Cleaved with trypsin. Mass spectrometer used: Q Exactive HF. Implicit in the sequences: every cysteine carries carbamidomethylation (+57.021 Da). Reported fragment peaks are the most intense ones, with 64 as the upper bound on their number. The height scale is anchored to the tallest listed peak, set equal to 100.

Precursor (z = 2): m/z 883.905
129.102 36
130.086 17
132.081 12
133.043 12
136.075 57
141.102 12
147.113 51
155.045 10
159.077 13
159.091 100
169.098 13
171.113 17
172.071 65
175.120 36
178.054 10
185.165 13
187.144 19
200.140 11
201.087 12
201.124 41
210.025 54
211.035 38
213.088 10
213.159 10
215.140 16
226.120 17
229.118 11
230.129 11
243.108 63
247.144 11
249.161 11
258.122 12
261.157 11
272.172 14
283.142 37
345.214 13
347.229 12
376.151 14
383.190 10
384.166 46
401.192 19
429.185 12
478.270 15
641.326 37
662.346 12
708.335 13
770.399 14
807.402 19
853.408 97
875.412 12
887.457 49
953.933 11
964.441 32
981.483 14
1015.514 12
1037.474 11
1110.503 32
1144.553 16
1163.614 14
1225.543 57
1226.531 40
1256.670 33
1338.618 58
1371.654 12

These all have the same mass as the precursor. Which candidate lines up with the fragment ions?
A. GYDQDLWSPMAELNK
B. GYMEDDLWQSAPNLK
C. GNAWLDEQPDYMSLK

Candidate C, GNAWLDEQPDYMSLK. Ion matches (b and y): 2 for A, 2 for B and 12 for C.

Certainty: 99%
Ions assigned: y1-H2O 129.102; y1-NH3 130.086; imm(Y) 136.075; y1 147.113; b2-NH3 155.045; imm(W) 159.091; b2 172.071; internal SL 201.124; internal PD 213.088; internal QP 226.120; internal LD 229.118; internal AW-CO 230.129; b3 243.108; internal AW 258.122; y3 347.229; internal PDY 376.151; a4 401.192; b4 429.185; y4 478.270; y5 641.326; y7 853.408; y8-NH3 964.441; y8 981.483; y9 1110.503; y10 1225.543; y11 1338.618